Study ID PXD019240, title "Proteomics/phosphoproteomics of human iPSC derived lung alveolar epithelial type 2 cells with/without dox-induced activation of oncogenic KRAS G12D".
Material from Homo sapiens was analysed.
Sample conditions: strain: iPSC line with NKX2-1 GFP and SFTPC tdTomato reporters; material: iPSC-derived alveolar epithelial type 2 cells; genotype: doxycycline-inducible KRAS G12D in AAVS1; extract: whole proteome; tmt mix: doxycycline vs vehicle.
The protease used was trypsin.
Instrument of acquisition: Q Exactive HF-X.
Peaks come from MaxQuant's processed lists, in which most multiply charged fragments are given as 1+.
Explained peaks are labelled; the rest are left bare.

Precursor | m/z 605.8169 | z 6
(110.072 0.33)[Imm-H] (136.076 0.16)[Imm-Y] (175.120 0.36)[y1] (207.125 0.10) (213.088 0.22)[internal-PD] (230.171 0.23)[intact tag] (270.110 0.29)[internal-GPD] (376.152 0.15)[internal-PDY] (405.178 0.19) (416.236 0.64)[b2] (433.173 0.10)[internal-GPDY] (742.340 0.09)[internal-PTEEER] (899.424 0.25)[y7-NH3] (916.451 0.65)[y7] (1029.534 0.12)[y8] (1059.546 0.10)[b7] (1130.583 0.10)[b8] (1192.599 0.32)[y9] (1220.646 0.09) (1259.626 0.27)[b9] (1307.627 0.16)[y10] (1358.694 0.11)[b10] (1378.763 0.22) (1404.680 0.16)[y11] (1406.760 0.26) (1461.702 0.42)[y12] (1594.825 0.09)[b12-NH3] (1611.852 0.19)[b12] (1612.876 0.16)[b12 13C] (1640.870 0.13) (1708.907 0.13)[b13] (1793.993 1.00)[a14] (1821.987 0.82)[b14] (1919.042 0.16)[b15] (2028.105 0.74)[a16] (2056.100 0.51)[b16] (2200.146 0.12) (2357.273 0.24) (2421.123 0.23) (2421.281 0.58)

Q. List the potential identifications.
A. (tmt)-ADFREPNAEVPRPIPHIGPDYIPTEEERR
Match probability: 0.99
Runners-up: none

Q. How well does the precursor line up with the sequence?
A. A theoretical m/z of 605.8171 puts the error at -0.3 ppm.

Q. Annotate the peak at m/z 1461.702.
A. Identity of m/z 1461.702: y12 - the last 12 residues (GPDYIPTEEERR), charge 1+.

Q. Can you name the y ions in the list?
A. y1, y7, y8, y9, y10, y11 and y12.

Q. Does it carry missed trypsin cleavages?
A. 2, C-terminal to R4 and R28.